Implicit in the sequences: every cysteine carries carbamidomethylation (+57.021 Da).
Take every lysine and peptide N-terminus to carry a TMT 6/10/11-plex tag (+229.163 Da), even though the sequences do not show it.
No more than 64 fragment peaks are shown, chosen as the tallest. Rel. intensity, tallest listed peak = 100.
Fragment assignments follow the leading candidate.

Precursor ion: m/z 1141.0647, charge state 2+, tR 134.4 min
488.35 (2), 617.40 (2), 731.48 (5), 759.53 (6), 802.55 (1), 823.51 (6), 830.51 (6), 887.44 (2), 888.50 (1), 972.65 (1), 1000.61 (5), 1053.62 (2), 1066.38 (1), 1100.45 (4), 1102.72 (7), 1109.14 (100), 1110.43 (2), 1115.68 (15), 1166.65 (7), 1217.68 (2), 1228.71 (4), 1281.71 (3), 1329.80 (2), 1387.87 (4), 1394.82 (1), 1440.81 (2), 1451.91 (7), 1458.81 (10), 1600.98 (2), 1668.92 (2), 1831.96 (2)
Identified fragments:
  823.51 y6
  1053.62 y8 +TE
  1166.65 y9 +I
  1281.71 y10 +D
  1394.82 y11 +I
  1451.91 y12 +G
  488.35 b2 +EE
  617.40 b3 +E
  731.48 b4 +N
  830.51 b5 +V
  887.44 b6 +G
  1000.61 b7 +I
  1115.68 b8 +D
  1228.71 b9 +I
  1329.80 b10 +T
  1458.81 b11 +E
  1668.92 b13 +PL
  1831.96 b14 +Y
  1440.81 b11-H2O
  802.55 a5
  972.65 a7
  888.50 b6 isotope
Sequences that fit: {"EEENVGIDITEPLYM[+15.9949]QR": 0.99}
PTMs: oxidation on M15; Molecular formula: C95[13C]4H158N23[15N]O35S; Error: +0.1 ppm; Explained intensity: 41%; Bonds covered: 12 of 16; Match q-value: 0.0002; Protein: DNA replication licensing factor MCM4 (MCM4, P33991); Position in protein: 180-196; Taxon: Homo sapiens; Order not shown by the fragments: E1-E2, P12-L13, M15-R17

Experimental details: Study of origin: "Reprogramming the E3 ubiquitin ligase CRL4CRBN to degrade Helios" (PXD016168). Organism: Homo sapiens. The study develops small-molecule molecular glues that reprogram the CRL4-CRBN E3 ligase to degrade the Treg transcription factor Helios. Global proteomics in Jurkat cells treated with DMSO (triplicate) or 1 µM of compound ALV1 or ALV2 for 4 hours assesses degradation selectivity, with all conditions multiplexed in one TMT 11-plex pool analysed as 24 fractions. The sample: run type: fraction series; strain: Jurkat; material: cells; health: T-cell acute lymphoblastic leukemia cell line; time: 4 hours; tmt channels: vehicle (DMSO) x3, ALV1 1 µM, ALV2 1 µM; fraction: 20. Proteolysis: trypsin. The instrument in this experiment was Orbitrap Fusion Lumos; ions were fragmented by CID. MS2 resolution: low (0.5 m/z tolerance).